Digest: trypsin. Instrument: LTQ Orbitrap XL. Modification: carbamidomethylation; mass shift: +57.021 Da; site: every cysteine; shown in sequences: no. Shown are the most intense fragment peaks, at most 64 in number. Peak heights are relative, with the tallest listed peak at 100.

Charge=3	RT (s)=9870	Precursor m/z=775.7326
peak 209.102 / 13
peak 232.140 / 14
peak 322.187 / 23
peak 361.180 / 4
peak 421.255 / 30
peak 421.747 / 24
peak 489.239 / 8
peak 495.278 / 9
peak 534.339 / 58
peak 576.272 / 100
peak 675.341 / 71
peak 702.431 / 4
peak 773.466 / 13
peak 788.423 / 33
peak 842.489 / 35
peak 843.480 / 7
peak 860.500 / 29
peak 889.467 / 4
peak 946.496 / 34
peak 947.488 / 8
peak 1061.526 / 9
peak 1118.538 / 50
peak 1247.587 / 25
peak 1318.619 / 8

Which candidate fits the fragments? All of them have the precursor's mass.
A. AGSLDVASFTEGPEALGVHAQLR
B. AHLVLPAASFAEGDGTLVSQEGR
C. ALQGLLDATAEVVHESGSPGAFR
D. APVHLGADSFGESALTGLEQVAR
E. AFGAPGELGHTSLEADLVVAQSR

Answer: B
Counting the matched b and y ions gives 0 for A, 19 for B, 1 for C, 0 for D and 0 for E.

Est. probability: 0.99
Fragment assignments: 576.27 y5, 675.34 y6, 534.34 b5, 1118.54 y11, 842.49 b9-H2O, 946.50 y9, 788.42 y7, 421.26 b4, 860.50 b9, 1247.59 y12, 421.75 b9-H2O++, 322.19 b3, 232.14 y2, 209.10 b2, 773.47 b8, 495.28 b10-H2O++, 1061.53 y10, 489.24 y4, 1318.62 y13, 361.18 y3, 889.47 y8, 702.43 b7